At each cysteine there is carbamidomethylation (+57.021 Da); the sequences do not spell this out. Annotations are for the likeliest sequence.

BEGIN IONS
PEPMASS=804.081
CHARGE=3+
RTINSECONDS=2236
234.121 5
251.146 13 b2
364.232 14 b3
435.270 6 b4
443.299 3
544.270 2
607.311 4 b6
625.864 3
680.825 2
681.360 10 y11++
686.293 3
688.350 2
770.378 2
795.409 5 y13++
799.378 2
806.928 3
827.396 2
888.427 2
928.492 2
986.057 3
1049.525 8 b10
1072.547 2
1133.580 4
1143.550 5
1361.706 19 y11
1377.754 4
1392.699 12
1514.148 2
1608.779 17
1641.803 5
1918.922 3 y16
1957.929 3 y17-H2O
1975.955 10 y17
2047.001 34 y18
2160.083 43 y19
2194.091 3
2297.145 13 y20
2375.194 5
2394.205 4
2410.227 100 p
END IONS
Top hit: LHLAGDVDIDPDKFEREELAK (prob. 90%)
Chemical formula: C106H168N28O36; Explained intensity: 74%; Backbone bonds with an ion: 8 of 20; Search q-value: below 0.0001; Protein: Peptidyl-dipeptidase DCP (CCNA_03816, A0A0H3CG38); Location: 584-604; Taxon: Caulobacter vibrioides; Order taken from the database: V7-D8, I9-D10, P11-K21

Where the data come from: Organism of origin: Caulobacter vibrioides NA1000. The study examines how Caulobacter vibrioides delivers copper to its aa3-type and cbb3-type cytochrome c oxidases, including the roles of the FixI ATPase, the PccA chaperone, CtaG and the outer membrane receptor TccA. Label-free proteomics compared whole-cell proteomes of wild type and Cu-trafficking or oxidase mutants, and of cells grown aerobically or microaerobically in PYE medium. Recorded for this sample: strain: NA1000; material: whole cells. For digestion, trypsin was used. The instrument was timsTOF Pro.